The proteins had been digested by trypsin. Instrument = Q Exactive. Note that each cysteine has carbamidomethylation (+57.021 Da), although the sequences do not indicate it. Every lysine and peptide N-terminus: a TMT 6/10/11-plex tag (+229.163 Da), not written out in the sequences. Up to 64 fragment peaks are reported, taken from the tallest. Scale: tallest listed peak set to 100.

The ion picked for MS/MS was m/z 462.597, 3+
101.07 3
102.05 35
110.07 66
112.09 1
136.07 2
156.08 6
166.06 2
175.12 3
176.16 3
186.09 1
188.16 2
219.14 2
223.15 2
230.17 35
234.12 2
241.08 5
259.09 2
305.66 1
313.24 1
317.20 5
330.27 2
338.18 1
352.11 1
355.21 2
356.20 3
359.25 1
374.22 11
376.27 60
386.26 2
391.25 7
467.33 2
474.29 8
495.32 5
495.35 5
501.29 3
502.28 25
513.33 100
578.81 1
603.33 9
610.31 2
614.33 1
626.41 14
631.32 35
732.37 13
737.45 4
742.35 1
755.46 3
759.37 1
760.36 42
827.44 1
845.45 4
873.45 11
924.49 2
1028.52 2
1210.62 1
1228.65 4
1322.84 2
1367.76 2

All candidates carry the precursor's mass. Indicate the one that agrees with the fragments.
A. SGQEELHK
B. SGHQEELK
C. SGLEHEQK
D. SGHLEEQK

Choice A, SGQEELHK. How many b and y ions match? 10 for A, 3 for B, 3 for C and 3 for D.

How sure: 0.99
Peak labels:
* 513.33 = y2
* 110.07 = Imm-H
* 376.27 = y1
* 760.36 = b5
* 102.05 = Imm-E
* 230.17 = cleaved tag
* 631.32 = b4
* 502.28 = b3
* 626.41 = y3
* 732.37 = a5
* 374.22 = b2
* 873.45 = b6
* 603.33 = a4
* 474.29 = a3
* 241.08 = EE-18 internal
* 317.20 = b1
* 495.32 = y2-18
* 845.45 = a6
* 737.45 = y4-18
* 755.46 = y4
* 101.07 = Imm-Q
* 259.09 = EE internal
* 742.35 = b5-18
* 359.25 = y1-17
* 186.09 = GQ internal